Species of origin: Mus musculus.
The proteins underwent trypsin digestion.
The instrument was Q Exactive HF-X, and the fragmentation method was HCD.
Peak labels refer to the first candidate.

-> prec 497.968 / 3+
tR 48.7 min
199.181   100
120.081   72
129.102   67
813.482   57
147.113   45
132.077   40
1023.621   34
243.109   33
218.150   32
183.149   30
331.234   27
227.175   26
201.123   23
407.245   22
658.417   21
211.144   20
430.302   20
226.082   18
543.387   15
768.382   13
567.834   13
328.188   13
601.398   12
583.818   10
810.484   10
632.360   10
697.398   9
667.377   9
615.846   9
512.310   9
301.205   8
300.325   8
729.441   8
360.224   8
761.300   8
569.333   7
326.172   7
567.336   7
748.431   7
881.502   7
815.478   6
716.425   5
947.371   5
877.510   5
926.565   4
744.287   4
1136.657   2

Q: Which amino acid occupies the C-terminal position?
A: Lysine, i.e. K.

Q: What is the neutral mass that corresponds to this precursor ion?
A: Neutral mass: 1490.882 Da; formula: (m/z − 1.00728) × 3.

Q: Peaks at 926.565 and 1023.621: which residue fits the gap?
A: With a residue mass of 97.053, proline (P) matches the gap of 97.056.

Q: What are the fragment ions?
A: 199.181 = a2, 129.102 = y1-H2O, 813.482 = y7, 147.113 = y1, 1023.621 = y9, 227.175 = b2, 407.245 = y7++, 567.834 = y10-NH3++, 601.398 = y5, 667.377 = int. PDLKNV, 512.310 = y9++, 301.205 = y5++, 360.224 = y3, 326.172 = int. LPD, 567.336 = y10-H2O++, 716.425 = y6, 926.565 = y8

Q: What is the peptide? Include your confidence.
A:
* LINQPLPDLKNVK (almost certain)
Likely interfering peptide: WKDSDEADLVLAK/3 at m/z 497.26, with 218.150 = y2, 331.234 = y3, 430.302 = y4, 543.387 = y5, 658.417 = y6, 947.371 = b8